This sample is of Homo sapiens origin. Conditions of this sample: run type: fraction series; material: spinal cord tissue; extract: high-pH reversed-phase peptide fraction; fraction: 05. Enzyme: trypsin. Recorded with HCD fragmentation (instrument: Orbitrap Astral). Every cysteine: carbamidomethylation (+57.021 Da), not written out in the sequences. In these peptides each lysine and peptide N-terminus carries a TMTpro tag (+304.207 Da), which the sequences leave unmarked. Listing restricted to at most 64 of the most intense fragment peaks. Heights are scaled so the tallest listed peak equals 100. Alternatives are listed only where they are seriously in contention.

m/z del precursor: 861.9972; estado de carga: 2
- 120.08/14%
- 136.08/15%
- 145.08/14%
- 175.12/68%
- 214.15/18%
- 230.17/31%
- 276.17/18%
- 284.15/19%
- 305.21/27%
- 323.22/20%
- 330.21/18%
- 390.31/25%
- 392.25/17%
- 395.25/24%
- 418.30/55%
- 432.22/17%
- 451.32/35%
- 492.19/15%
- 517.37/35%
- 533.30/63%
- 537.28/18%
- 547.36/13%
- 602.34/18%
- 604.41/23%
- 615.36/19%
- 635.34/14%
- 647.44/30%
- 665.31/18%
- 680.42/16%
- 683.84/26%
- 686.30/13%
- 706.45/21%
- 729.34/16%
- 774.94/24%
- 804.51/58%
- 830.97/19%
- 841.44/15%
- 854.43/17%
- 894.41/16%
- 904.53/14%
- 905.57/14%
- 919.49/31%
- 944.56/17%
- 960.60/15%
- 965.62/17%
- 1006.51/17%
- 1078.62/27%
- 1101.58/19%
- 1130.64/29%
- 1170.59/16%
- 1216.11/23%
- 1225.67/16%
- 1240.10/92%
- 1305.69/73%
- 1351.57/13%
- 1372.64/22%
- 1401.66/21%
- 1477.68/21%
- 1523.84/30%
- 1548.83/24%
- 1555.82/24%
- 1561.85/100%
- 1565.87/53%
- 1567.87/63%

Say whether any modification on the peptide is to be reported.
None to report.

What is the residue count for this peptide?
Residue count: 14.

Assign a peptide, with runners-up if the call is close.
#1 LVSISVGTEGTVTR (99%)

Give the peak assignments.
175.12 (y1), 276.17 (y2), 305.21 (tag ion), 390.31 (a1), 418.30 (b1), 517.37 (b2), 533.30 (y5), 804.51 (b5), 919.49 (y9), 960.60 (b7), 1006.51 (y10), 1101.58 (y11-H2O), 1305.69 (y13)

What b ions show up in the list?
b1, b2, b5 and b7.